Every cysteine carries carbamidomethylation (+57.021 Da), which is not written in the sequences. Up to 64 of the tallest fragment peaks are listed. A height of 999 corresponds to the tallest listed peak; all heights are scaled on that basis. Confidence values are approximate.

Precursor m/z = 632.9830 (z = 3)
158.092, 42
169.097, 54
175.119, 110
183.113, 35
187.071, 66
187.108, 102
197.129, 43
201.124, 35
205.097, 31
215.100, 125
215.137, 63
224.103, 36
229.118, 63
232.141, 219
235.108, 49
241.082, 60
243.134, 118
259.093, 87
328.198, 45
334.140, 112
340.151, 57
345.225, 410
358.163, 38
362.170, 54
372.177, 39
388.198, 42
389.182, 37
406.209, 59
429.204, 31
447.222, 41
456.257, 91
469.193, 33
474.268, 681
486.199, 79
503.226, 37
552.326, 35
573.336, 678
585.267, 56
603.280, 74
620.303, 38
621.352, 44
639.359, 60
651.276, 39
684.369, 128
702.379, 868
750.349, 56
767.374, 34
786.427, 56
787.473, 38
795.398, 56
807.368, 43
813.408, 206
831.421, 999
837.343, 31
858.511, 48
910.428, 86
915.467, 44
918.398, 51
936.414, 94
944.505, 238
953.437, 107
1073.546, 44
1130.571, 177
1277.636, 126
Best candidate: VDFSK[Carbamyl]FGEIEEVELGR [good]
Modifications: carbamylation on K5; Elemental formula: C84H129N21O29; Monoisotopic mass: 1895.9265 Da; Precursor error: +0.3 ppm; Bonds covered: 13 of 15; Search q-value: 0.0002; Measured neutral mass: 1895.927 Da; Stretches of unproven order: V1-D2, S4-K5
Matched peaks: 158.09 [y1-NH3], 175.12 [y1], 187.07 [internal GE], 187.11 [a2], 201.12 [internal EV-CO], 205.10 [internal FG], 215.10 [b2], 215.14 [internal EI-CO], 229.12 [internal EV], 232.14 [y2], 235.11 [internal FS], 241.08 [internal EE-H2O], 243.13 [internal EI], 259.09 [internal EE], 328.20 [y3-NH3], 334.14 [internal FGE], 340.15 [internal EEV-H2O], 345.23 [y3], 358.16 [internal EEV], 362.17 [b3], 372.18 [internal EIE], 388.20 [internal FSK[Carbamyl]-H2O], 406.21 [internal FSK[Carbamyl]], 429.20 [internal GEIE], 447.22 [internal FGEI], 456.26 [y4-H2O], 474.27 [y4], 573.34 [y5], 603.28 [b5-NH3], 620.30 [b5], 684.37 [y6-H2O], 702.38 [y6], 750.35 [b6-NH3], 767.37 [b6], 807.37 [b7-NH3], 813.41 [y7-H2O], 831.42 [y7], 936.41 [b8-NH3], 944.51 [y8], 953.44 [b8], 1073.55 [y9], 1130.57 [y10], 1277.64 [y11]

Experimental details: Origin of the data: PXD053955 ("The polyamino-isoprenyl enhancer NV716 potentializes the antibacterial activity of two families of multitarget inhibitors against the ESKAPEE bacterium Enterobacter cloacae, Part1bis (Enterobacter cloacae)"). Sample organism: Enterobacter cloacae. Recorded for this sample: strain: ATCC 23355; material: cell lysate; extract: streptavidin enrichment of click-labelled proteins. Digestion of the proteins employed trypsin. Instrument = Q Exactive Plus. The software merged each recognised isotope cluster into one peak at charge 1.